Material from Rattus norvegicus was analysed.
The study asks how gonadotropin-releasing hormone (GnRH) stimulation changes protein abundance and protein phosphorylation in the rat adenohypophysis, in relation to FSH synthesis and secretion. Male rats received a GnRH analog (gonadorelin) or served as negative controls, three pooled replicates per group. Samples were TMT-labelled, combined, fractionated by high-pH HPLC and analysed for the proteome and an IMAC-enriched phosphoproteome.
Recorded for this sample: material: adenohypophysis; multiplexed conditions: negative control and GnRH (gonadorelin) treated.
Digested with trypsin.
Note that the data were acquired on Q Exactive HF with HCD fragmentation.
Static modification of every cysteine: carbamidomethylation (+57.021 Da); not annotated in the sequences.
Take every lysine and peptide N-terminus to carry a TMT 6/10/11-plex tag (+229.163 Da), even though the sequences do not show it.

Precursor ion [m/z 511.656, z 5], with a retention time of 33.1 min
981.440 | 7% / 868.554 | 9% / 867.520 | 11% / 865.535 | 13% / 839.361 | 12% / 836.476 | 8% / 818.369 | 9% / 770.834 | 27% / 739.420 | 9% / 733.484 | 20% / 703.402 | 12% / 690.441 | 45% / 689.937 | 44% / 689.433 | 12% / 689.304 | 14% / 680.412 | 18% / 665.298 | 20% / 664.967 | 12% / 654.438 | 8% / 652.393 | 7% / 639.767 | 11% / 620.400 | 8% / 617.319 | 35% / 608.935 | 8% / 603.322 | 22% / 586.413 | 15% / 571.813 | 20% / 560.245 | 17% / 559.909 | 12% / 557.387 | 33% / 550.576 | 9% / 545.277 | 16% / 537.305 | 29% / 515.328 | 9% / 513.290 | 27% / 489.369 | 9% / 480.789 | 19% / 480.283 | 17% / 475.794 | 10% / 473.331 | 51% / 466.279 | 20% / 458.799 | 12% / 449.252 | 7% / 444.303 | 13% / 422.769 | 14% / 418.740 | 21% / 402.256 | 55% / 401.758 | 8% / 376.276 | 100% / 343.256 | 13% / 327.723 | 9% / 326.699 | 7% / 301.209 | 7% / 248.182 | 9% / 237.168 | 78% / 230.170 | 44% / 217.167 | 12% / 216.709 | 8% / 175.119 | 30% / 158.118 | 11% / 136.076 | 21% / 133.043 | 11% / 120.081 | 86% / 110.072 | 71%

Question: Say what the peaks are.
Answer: y1 +K = 376.276 | y2 +P = 473.331 | y2^2+ = 237.168 | b1 +A = 301.209 | b3 +ED = 545.277 | b6 +SGE = 818.369 | b7 +Y = 981.440 | b9^2+ +HC = 639.767 | b10^2+ +V = 689.304 | b11^2+ +Y = 770.834 | b12^2+ +H = 839.361 | b12^3+ = 559.909 | b13^3+ +F = 608.935 | a2 = 402.256 | H immonium = 110.072 | F immonium = 120.081 | C(cam) immonium = 133.043 | Y immonium = 136.076 | tag ion = 230.170 | b12^3+ isotope = 560.245

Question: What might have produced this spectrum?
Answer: AEDSGEYHCVYHFVSAPK - 99%

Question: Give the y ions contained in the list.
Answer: y1 and y2.